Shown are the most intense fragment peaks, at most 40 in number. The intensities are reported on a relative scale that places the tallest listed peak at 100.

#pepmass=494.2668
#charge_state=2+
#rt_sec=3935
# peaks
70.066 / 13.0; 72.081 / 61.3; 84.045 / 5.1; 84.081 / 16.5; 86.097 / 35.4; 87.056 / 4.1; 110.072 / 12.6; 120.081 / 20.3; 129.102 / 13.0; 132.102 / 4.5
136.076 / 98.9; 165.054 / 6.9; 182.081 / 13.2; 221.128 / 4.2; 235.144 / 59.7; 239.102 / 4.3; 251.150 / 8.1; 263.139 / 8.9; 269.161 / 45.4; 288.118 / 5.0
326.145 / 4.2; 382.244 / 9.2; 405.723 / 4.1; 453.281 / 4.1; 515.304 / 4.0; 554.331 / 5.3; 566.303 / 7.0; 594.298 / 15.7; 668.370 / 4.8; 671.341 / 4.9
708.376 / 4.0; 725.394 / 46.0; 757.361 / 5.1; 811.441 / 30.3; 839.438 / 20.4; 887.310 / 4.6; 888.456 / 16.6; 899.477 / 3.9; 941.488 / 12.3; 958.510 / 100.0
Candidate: VYGNTALHI
Estimated confidence: 0.99
Formula: C45H70N12O13
Calculated monoisotopic mass: 986.5185 Da
Mass error: +0.5 ppm
Share of listed intensity explained: 57%
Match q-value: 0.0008
Protein match: Serine/threonine-protein phosphatase 6 regulatory ankyrin repeat subunit B (ANKRD44, Q8N8A2)
Protein's organism: Homo sapiens
Neutral mass: 986.519 Da
Residues whose order the peaks leave open: none
Peak identities: 72.08: imm V, 86.10: imm L/I, 87.06: imm N, 110.07: imm H, 132.10: y(1), 136.08: imm Y, 235.14: a(2), 251.15: y(2)-H2O, 263.14: b(2), 269.16: y(2), 382.24: y(3), 453.28: y(4), 554.33: y(5), 668.37: y(6), 725.39: y(7), 888.46: y(8)

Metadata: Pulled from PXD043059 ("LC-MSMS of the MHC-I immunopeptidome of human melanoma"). The specimen is from Homo sapiens. Experimental condition: extract: MHC class I immunoprecipitated peptides. Protease: none. Data acquired on orbitrap.